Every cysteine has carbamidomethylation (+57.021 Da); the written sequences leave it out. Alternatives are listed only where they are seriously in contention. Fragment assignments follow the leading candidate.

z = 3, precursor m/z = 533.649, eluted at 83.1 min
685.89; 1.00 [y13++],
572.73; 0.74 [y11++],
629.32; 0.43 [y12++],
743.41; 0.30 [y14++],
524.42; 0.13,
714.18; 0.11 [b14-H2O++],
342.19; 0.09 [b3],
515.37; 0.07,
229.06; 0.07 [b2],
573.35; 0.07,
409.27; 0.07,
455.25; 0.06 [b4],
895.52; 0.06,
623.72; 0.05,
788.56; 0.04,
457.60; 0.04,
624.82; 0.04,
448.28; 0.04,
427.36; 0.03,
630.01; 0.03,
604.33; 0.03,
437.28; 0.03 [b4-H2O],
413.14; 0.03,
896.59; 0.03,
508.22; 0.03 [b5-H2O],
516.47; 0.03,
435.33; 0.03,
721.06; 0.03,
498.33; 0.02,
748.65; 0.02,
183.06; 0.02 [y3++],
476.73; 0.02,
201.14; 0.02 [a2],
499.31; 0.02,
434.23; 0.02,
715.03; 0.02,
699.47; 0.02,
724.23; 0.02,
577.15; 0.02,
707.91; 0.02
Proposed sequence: LDLIAGEEGLSK(+8)PIK(+8)
Match confidence: 0.90
PTMs: a heavy SILAC label on K12 and a heavy SILAC label on K15; Formula: C59[13C]12H123N13[15N]4O23; Share of listed intensity explained: 74%; Backbone bonds with an ion: 5 of 14; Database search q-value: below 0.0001; From protein: HPr kinase/phosphorylase (hprK, A6QF68); Species: Staphylococcus aureus; Measured neutral mass: 1597.925 Da; Order not fixed by the main ion series: A5-K12, P13-K15

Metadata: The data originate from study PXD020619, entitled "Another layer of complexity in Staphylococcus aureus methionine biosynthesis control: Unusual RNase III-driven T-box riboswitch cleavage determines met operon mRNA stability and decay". Organism(s): Staphylococcus aureus subsp. aureus str. Newman. Cleaved with trypsin. Fragmentation used: CID. Low-resolution MS/MS; allow 0.5 m/z on fragment masses.